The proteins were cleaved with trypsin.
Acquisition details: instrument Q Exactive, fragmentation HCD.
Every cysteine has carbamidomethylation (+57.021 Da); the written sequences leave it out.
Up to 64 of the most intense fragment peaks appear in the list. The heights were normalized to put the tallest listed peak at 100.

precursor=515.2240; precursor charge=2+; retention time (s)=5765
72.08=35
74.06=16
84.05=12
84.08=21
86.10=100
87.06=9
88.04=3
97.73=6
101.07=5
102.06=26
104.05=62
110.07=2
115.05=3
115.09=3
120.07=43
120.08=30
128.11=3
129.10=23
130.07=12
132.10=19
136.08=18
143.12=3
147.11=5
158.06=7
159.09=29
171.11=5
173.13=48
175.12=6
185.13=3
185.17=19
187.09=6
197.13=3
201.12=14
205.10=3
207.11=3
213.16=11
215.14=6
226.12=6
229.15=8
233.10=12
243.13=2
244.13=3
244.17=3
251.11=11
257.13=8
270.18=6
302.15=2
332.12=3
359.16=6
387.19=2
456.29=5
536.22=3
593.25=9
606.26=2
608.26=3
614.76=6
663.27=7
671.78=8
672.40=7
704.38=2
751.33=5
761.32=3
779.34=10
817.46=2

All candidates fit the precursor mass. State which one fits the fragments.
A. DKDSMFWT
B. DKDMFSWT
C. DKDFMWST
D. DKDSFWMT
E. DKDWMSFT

D.

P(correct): 0.95
What each peak is:
104.05 imm M
120.07 y1
120.08 imm F
159.09 imm W
102.06 y1-H2O
84.08 imm K-NH3
74.06 imm T
233.10 y2-H2O
251.11 y2
779.34 b6
593.25 b5
226.12 b2-H2O
359.16 b3
88.04 a1
536.22 int(DSFW)
761.32 b6-H2O
244.13 b2